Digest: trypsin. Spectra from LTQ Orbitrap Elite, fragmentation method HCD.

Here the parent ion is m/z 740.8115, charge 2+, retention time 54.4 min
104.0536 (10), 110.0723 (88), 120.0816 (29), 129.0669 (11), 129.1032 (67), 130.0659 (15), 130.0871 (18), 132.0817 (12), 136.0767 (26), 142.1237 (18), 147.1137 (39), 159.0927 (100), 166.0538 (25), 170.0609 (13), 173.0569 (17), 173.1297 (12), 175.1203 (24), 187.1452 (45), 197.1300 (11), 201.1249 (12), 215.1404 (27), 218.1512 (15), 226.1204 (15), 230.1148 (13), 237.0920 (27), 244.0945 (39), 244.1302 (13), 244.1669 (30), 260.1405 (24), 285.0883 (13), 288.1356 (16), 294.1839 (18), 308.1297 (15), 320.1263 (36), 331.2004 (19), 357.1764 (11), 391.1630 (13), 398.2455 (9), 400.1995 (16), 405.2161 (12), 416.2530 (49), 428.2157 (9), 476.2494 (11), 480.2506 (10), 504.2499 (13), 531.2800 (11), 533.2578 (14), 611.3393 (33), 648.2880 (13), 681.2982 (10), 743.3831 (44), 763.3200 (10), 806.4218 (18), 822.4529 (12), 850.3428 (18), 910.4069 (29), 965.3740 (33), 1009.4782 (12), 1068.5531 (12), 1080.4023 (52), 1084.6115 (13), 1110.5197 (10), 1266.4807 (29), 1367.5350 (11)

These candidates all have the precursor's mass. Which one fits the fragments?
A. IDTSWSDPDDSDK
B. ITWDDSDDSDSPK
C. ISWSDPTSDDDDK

Chosen: B (ITWDDSDDSDSPK). For the b and y ions, the match counts are 2 for A, 12 for B and 3 for C.

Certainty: high
Fragment annotation:
129.10  y1-18
130.09  y1-17
147.11  y1
159.09  imm(W)
187.15  a2
197.13  b2-18
215.14  b2
244.17  y2
331.20  y3
428.22  y4-18
533.26  y5
648.29  y6
763.32  y7
850.34  y8
965.37  y9
1080.40  y10
1266.48  y11
1367.54  y12